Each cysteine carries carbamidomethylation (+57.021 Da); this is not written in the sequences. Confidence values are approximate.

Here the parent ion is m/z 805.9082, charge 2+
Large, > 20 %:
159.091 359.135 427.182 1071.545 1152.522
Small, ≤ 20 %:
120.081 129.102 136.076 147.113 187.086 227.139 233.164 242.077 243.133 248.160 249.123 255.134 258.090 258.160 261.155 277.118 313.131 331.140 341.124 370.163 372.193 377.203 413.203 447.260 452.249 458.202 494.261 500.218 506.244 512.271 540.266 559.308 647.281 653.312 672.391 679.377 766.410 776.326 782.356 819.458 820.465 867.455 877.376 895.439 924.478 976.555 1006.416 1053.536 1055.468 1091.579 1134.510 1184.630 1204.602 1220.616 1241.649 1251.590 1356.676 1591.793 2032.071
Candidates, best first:
1) [Delta:H(2)C(2)]-VEDGIFGTSGGIGFTK: good
Error: +1.9 ppm; Backbone bonds with an ion: 11 of 15; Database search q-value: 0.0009; Stretches of unproven order: V1-E2, G10-I12, G13-F14
Interpreted peaks:
ion	m/z
Imm-F	120.08
y1-H2O	129.10
y1	147.11
a2	227.14
y2	248.16
b2	255.13
b3	370.16
b4	427.18
y4	452.25
a5	512.27
b5	540.27
y7	679.38
y8	766.41
y9	867.46
y10	924.48
y11-H2O	1053.54
y11	1071.55
y12	1184.63
y13	1241.65
y14	1356.68

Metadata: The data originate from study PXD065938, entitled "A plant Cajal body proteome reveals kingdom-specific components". Species sampled: Nicotiana benthamiana. Experimental condition: material: leaf nuclear fractions and isolated Cajal bodies; extract: fluorescence-activated sorted nuclei and particles, crosslink reversed; method: label-free, Orbitrap Exploris 480, top20 HCD; pooled peak list. The proteins had been digested by trypsin. Peaks come from MaxQuant's processed lists, in which most multiply charged fragments are given as 1+.